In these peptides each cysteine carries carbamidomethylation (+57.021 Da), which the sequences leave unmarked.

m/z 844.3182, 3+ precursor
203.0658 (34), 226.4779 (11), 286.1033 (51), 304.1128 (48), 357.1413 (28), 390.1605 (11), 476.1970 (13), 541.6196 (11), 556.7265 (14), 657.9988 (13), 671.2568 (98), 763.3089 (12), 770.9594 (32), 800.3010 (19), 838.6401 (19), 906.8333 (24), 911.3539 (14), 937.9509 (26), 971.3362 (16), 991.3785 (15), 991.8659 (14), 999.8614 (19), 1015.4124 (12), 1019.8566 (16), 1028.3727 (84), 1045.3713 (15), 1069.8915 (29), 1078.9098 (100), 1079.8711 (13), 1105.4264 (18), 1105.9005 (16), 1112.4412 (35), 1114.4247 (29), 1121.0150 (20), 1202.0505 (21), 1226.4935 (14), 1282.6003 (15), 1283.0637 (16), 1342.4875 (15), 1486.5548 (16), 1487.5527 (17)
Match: SDTATGGECSSHDNPSQEPHGCSN (prob. 90%)
Calculated monoisotopic mass: 2529.9357 Da
Error: -1.2 ppm
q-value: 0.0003
Termini: one end was not made by the enzyme
Fragment assignments:
| m/z | ion |
|---|---|
| 203.0658 | b2 |
| 286.1033 | b3-H2O |
| 304.1128 | b3 |
| 357.1413 | b4-H2O |
| 476.1970 | b5 |
| 556.7265 | y10++ |
| 671.2568 | y6 |
| 800.3010 | y7 |
| 838.6401 | parent-NH3+++ |
| 906.8333 | y16++ |
| 999.8614 | y18++ |
| 1019.8566 | y19-NH3++ |
| 1028.3727 | y19++ |
| 1069.8915 | y20-H2O++ |
| 1078.9098 | y20++ |
| 1105.4264 | y21-H2O++ |
| 1105.9005 | y21-NH3++ |
| 1112.4412 | y10 |
| 1114.4247 | y21++ |
| 1226.4935 | y11 |

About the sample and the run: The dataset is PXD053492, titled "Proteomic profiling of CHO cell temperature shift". Taxon: Cricetulus griseus. Digested with trypsin. The mass spectrometer used was Orbitrap Eclipse, with HCD as the fragmentation method.